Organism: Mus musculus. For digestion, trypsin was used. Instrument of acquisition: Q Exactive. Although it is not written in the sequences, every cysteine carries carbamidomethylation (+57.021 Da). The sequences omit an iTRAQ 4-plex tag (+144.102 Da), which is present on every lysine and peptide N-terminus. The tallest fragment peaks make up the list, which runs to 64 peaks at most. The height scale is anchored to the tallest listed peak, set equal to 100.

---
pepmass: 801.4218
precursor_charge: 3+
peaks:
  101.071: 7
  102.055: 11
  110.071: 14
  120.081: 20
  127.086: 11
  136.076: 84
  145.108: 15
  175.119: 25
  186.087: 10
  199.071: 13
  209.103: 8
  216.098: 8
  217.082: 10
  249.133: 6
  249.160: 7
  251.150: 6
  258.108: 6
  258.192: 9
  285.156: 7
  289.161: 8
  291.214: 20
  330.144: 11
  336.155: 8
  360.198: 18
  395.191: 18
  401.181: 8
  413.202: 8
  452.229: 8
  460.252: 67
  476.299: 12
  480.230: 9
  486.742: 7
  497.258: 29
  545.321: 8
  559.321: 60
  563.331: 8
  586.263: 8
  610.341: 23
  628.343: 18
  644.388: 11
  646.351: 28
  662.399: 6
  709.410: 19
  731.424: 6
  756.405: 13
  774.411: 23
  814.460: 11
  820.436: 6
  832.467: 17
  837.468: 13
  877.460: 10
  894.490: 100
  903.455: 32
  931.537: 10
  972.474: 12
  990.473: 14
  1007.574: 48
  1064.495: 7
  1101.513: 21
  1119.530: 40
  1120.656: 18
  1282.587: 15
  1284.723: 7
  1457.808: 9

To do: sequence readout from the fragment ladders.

The precursor ion at m/z 801.4218 carries charge 3+, so its neutral mass is 2401.244 Da.

y series, C-terminal end first, starting from the mass of water plus a proton (19.018):
y1 175.119: +156.101 = R
y2 289.161: +114.042 = N
y3 360.198: +71.037 = A
y4 497.258: +137.060 = H
y5 610.341: +113.083 = L/I
y6 709.410: +99.069 = V
y7 837.468: +128.058 = Q
y8 894.490: +57.022 = G
y9 1007.574: +113.084 = L/I
y10 1120.656: +113.082 = L/I
Interval from the last y ion to the full peptide (MH+): 1281.59 = an open gap

b fragments, read from the N-terminus, starting with one proton (1.007):
b1 258.192: +257.185 = L/I with the terminal +144.10
b3 460.252: +202.060 = a gap consistent with A + M, or D + S
b4 559.321: +99.069 = V
b5 646.351: +87.030 = S
b6 774.411: +128.060 = Q
b7 903.455: +129.044 = E
b9 1119.530: +216.075 = a gap consistent with D + T, or E + S
b10 1282.587: +163.057 = Y

Sequence with mass gaps: L[202.060 Da]VSQE[216.075 Da]YLLGQVLHANR. Any L could be I.

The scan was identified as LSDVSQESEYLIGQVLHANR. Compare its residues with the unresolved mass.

202.060 Da is SD, whose residues add up to 202.059.
216.075 Da is SE, whose residues add up to 216.075.
The whole peptide comes to 2401.236 Da, against 2401.244 measured.

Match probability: 99%
Peak identities: y1 = 175.119, y2 = 289.161, y3 = 360.198, y4 = 497.258, y4(2+) = 249.133, y5 = 610.341, y6 = 709.410, y7 = 837.468, y8 = 894.490, y9 = 1007.574, y10 = 1120.656, b1 = 258.192, b3 = 460.252, b4 = 559.321, b5 = 646.351, b6 = 774.411, b7 = 903.455, b9 = 1119.530, b10 = 1282.587, y4-NH3 = 480.230, y7-NH3 = 820.436, y8-NH3 = 877.460, b5-H2O = 628.343, b6-H2O = 756.405, b8-H2O = 972.474, b9-H2O = 1101.513, internal-GQ = 186.087, internal-ES-H2O = 199.071, internal-HA = 209.103, internal-SQ = 216.098, internal-ES = 217.082, internal-LH = 251.150, internal-QE = 258.108, internal-GQV = 285.156, imm(Q) = 101.071, imm(E) = 102.055, imm(H) = 110.071, imm(Y) = 136.076, tag ion = 145.108